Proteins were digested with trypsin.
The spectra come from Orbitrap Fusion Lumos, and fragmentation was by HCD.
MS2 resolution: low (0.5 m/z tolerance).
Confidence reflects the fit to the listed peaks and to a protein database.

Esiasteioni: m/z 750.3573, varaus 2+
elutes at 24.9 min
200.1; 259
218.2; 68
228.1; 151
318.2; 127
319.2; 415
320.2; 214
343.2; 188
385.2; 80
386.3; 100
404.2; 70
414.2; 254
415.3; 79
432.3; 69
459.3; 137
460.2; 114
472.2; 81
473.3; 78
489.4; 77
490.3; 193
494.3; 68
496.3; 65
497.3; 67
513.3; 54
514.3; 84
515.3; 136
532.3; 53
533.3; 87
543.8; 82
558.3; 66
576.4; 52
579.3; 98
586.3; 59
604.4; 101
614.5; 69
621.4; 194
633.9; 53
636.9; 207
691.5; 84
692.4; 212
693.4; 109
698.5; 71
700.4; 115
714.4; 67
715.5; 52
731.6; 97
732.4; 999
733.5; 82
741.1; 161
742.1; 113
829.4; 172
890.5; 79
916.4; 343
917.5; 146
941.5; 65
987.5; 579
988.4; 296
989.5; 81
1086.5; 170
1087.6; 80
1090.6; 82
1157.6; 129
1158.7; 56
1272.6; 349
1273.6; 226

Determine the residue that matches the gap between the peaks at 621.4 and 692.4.
gap=71.0; residue=alanine (A); residue mass=71.0

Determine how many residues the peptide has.
14 residues in total.

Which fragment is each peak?
621.4 = y5, 692.4 = y6, 829.4 = y7, 916.4 = y8, 987.5 = y9, 494.3 = y9^2+, 1086.5 = y10, 543.8 = y10^2+, 1157.6 = y11, 579.3 = y11^2+, 1272.6 = y12, 636.9 = y12^2+, 228.1 = b2, 343.2 = b3, 414.2 = b4, 513.3 = b5, 496.3 = b5-NH3, 200.1 = a2, 386.3 = a4, 693.4 = y6 M+1, 917.5 = y8 M+1, 988.4 = y9 M+1, 1087.6 = y10 M+1, 1158.7 = y11 M+1, 1273.6 = y12 M+1

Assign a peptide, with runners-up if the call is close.
NIDAVASHASETER (99%)

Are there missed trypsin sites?
It has none.